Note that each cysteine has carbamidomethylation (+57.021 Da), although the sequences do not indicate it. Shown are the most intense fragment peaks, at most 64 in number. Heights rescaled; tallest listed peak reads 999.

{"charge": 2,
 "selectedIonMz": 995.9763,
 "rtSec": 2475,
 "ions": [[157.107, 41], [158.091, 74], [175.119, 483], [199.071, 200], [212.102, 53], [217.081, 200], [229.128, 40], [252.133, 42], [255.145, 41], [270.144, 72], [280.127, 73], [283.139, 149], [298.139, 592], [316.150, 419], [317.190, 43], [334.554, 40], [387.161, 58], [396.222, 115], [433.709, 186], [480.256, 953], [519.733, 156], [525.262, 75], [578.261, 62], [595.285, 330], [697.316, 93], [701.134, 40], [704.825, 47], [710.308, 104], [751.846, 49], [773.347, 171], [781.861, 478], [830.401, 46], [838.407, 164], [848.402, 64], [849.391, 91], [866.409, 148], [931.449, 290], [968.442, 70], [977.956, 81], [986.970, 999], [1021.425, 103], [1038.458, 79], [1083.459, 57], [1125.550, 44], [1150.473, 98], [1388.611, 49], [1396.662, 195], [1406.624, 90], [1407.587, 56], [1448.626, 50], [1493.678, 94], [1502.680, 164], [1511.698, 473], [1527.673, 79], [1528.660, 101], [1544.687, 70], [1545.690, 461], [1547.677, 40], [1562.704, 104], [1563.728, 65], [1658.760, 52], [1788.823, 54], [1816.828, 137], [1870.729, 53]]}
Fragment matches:
y1-H2O	157.107
y1-NH3	158.091
y1	175.119
b2-H2O	199.071
internal-PGG	212.102
b2	217.081
y2-NH3	229.128
internal-PGGA	283.139
b3-H2O	298.139
b3	316.150
y3	317.190
internal-DRD	387.161
internal-PGGAI	396.222
y4	480.256
y9++	519.733
y5-NH3	578.261
y5	595.285
y13++	704.825
y6	710.308
y15-NH3++	773.347
y15++	781.861
y16++	838.407
y7-H2O	848.402
y7-NH3	849.391
y7	866.409
y18++	931.449
p-H2O++	986.970
y9-NH3	1021.425
y9	1038.458
b12	1125.550
y10-NH3	1150.473
b14	1396.662
y14-NH3	1448.626
b15-H2O	1493.678
b15	1511.698
y15-NH3	1545.690
y15	1562.704
y16-NH3	1658.760
b18	1816.828
Candidate: ESVLPGGAIEGDRDDYAAR
Conf.: near certain, 99%
Modifications: none; Monoisotopic mass: 1989.9392 Da; Explained intensity: 83%; Bond coverage: 12 of 18; Protein: Aerobic glycerol-3-phosphate dehydrogenase (glpD, P13035); Protein's organism: Escherichia coli; Residues whose order the peaks leave open: P5-G6, G7-E10, G11-D12

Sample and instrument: Species sampled: Escherichia coli. The digesting enzyme was trypsin. MS instrument: Q Exactive | fragmentation: HCD.